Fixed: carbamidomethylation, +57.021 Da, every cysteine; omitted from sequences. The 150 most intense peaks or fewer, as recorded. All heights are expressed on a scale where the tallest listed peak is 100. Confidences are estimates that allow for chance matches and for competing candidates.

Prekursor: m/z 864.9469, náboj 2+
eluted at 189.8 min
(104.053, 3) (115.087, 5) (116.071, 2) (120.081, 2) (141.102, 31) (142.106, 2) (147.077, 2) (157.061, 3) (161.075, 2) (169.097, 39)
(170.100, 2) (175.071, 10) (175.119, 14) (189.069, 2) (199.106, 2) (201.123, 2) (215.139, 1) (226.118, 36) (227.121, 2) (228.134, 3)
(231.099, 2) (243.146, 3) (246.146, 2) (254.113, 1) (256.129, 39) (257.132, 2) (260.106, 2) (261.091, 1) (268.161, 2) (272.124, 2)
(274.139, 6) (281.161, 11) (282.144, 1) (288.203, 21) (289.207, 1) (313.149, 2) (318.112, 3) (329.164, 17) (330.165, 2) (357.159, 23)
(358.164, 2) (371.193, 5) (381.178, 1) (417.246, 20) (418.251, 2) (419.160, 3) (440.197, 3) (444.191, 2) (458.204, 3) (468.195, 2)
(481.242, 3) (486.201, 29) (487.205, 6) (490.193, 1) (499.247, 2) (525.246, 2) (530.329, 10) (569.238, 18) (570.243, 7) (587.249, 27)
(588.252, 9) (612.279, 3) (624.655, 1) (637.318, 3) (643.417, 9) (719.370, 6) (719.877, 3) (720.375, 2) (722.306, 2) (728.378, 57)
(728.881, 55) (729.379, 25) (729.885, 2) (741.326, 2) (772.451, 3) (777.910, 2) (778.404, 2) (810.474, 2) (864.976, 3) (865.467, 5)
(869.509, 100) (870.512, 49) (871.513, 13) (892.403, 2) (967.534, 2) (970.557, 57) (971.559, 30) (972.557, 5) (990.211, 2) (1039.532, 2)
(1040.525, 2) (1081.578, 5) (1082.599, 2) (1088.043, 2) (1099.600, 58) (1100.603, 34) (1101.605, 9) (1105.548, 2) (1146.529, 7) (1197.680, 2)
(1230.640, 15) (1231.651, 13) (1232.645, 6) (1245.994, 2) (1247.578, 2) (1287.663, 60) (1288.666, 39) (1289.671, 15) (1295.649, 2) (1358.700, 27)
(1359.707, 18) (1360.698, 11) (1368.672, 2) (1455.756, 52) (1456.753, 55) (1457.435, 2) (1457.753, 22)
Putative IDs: {"SSVPAGMETPELIELR": "99%"}
Theoretical neutral mass: 1727.8764 Da | Mass error: +1.7 ppm | Share of listed intensity explained: 89% | Cleavages seen: 14 of 15 | Taxon: Homo sapiens | Measured neutral mass: 1727.879 Da | Order taken from the database: none
Interpreted peaks:
- imm. M, 104.053
- int. PA-CO, 141.102
- int. PA-CO isotope, 142.106
- a2+, 147.077
- b2-H2O+, 157.061
- int. GM-CO, 161.075
- int. PA, 169.097
- int. PA isotope, 170.100
- b2+, 175.071
- y1+, 175.119
- int. GM, 189.069
- int. TP, 199.106
- int. PAG, 226.118
- int. PAG isotope, 227.121
- int. ET, 231.099
- a3+, 246.146
- b3-H2O+, 256.129
- b3-H2O+ isotope, 257.132
- int. AGM, 260.106
- int. ME, 261.091
- b3+, 274.139
- y2+, 288.203
- y2+ isotope, 289.207
- int. GME, 318.112
- int. PAGM, 357.159
- int. PAGM isotope, 358.164
- b4+, 371.193
- y3+, 417.246
- y3+ isotope, 418.251
- int. GMET, 419.160
- b6-H2O+, 481.242
- int. PAGME, 486.201
- int. PAGME isotope, 487.205
- b6+, 499.247
- y4+, 530.329
- int. PAGMET, 587.249
- int. PAGMET isotope, 588.252
- b7-H2O+, 612.279
- y5+, 643.417
- y13-H2O++, 719.370
- y13-H2O++ isotope, 719.877
- y13-H2O++ 2nd isotope, 720.375
- y13++, 728.378
- y13++ isotope, 728.881
- y13++ 2nd isotope, 729.379
- y13++ 3rd isotope, 729.885
- b8-H2O+, 741.326
- y6+, 772.451
- y14++, 777.910
- y14++ isotope, 778.404
- y7+, 869.509
- y7+ isotope, 870.512
- y7+ 2nd isotope, 871.513
- y8+, 970.557
- y8+ isotope, 971.559
- y8+ 2nd isotope, 972.557
- y9+, 1099.600
- y9+ isotope, 1100.603
- y9+ 2nd isotope, 1101.605
- y10+, 1230.640
- y10+ isotope, 1231.651
- y10+ 2nd isotope, 1232.645
- y11+, 1287.663
- y11+ isotope, 1288.666
- y11+ 2nd isotope, 1289.671
- y12+, 1358.700
- y12+ isotope, 1359.707
- y12+ 2nd isotope, 1360.698
- y13+, 1455.756
- y13+ isotope, 1456.753
- y13+ 2nd isotope, 1457.753

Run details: This sample is of Homo sapiens origin. Experimental condition: strain: MCF7; material: cell line. Method used for fragmentation: HCD.